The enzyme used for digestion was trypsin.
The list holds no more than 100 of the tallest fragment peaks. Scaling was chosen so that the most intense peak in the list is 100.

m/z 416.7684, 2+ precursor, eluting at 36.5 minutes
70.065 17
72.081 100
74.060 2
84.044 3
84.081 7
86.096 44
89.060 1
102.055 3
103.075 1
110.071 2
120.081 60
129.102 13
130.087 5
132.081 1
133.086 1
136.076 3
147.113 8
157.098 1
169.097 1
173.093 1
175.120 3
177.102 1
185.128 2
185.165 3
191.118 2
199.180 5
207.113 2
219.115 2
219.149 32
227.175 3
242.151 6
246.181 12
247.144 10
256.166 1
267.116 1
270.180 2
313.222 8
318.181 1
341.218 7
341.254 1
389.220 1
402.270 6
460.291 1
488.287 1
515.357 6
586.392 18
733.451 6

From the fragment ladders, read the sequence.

Precursor m/z 416.7684, charge 2+, neutral mass 831.522 Da.

For the y series, read from the C-terminus and start from water plus a proton (19.018):
y1 147.113: +128.095 = K
y2 246.181: +99.068 = V
y 402.270: +156.089 = tentatively R, or G + V, order unknown
y 515.357: +113.087 = L/I
y 586.392: +71.035 = A
The whole peptide (MH+) lies 246.14 above the last y ion, matching tentatively F + V, order unknown

Reading from the N-terminal end, the b series starts at a proton (1.007):
b2 247.144: +246.137 = tentatively F + V, order unknown
b3 318.181: +71.037 = A
b5 488.287: +170.106 = tentatively A + V, or G + L/I, order unknown
Subtract the last b ion from the whole peptide (MH+, less water): 326.23 = a gap of unknown composition

From b 488.287, y 402.270 and the neutral mass: 57.02 = G
From b 488.287, y 246.181 and the neutral mass: 99.07 = V

From these steps alone: (246.137 Da)ALGVVK. Mass does not tell L from I, so L stands for either.

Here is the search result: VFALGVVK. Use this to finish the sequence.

VF weighs 246.137, for the gap of 246.137.
Whole peptide: calculated 831.522 Da, measured 831.522.

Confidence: secure
Identified fragments: imm. V 72.081, imm. K-NH3 84.081, imm. L/I 86.096, imm. F 120.081, y1-H2O 129.102, y1-NH3 130.087, y1 147.113, int. GV 157.098, int. AL 185.128, int. FA-CO 191.118, int. FA 219.115, a2 219.149, int. ALG 242.151, y2 246.181, b2 247.144, int. GVV 256.166, int. LGV 270.180, b3 318.181, int. ALGV 341.218, int. FALG 389.220, y4 402.270, a5 460.291, b5 488.287, y5 515.357, y6 586.392